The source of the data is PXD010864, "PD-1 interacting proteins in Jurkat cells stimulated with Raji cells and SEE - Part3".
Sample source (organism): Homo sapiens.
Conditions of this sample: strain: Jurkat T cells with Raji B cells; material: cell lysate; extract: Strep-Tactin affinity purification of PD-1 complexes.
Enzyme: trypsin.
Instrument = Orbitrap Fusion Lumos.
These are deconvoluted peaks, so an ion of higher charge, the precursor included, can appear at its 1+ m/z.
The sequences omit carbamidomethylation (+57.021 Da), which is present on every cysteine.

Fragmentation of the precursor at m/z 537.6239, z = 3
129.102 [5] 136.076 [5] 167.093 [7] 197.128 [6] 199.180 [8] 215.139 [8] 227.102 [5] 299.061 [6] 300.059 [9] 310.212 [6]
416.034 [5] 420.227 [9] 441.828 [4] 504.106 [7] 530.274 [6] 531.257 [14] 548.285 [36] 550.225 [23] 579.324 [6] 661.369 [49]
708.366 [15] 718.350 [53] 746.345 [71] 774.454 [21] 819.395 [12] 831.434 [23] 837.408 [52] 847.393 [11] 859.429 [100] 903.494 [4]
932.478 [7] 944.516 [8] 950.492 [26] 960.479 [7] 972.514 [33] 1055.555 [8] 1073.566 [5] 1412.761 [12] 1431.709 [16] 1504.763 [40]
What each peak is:
mz,ion
420.227,y3 +CLK
548.285,y4 +Q
661.369,y5 +I
774.454,y6 +L
903.494,y7 +E
579.324,b5
708.366,b6 +E
837.408,b7 +E
950.492,b8 +L
129.102,y1-H2O
530.274,y4-H2O
531.257,y4-NH3
819.395,b7-H2O
932.478,b8-H2O
199.180,a2
Candidate peptides:
  LIHSQEELIQCLK, confident
Theoretical neutral mass: 1609.8498 Da
Precursor mass error: +0.1 ppm
Share of listed intensity explained: 36%
Source protein: Kinesin-like protein KIF21B (KIF21B, O75037)
Protein positions: 193-205
Protein's organism: Homo sapiens
Measured neutral mass: 1609.850 Da
Order not fixed by the main ion series: L1-Q5, C11-K13